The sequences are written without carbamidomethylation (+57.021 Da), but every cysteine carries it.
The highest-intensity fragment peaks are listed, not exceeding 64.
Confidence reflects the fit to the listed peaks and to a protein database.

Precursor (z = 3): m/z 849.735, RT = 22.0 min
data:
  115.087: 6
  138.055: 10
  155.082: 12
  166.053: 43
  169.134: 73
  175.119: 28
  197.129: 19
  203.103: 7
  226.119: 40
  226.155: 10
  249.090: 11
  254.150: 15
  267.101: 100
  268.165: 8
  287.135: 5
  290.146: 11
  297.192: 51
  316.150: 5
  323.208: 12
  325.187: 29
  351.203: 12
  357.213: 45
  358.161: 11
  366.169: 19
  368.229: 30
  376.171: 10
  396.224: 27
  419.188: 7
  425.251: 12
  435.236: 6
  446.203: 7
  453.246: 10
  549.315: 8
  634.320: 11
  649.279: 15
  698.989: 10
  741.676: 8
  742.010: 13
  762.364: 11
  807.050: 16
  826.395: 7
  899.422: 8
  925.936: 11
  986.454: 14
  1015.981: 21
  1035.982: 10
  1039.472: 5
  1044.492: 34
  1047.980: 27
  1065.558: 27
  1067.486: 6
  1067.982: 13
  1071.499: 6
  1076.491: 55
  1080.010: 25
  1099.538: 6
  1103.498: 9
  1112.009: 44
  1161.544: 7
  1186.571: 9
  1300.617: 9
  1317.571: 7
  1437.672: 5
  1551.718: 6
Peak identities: 175.119 y1 +R, 290.146 y2 +D, 419.188 y3 +E, 649.279 y5 +TE, 762.364 y6 +L, 899.422 y7 +H, 986.454 y8 +S, 1099.538 y9 +L, 1186.571 y10 +S, 1300.617 y11 +N, 1437.672 y12 +H, 1551.718 y13 +N, 925.936 y16 2+ +AEV, 1047.980 y18 2+ +PM[+15.9949], 1076.491 y19 2+ +G, 1112.009 y20 2+ +A, 1161.544 y21 2+ +V, 807.050 y22 3+ +P, 226.119 b3 +AGP, 325.187 b4 +V, 396.224 b5 +A, 453.246 b6 +G, 1015.981 y18-CH4SO 2+, 1039.472 y18-NH3 2+, 1044.492 y19-CH4SO 2+, 1067.486 y19-H2O 2+, 1067.982 y19-NH3 2+, 1080.010 y20-CH4SO 2+, 1103.498 y20-NH3 2+, 435.236 b6-H2O, 297.192 a4, 368.229 a5, 425.251 a6, 254.150 internal-GPV, 268.165 internal-PVA
Rank 1: AGPVAGPM[+15.9949]AEVNHNSLSHLTEEDR (confidence 0.99)
Modified residues: oxidation on M8
Molecular formula: C105H167N33O39S
Calculated mass: 2546.1820 Da
Backbone bonds with an ion: 18 of 23
Observed mass: 2546.183 Da

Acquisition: This sample is of Legionella pneumophila origin. The peptides result from digestion with trypsin. Note that the data were acquired on Q Exactive with HCD fragmentation.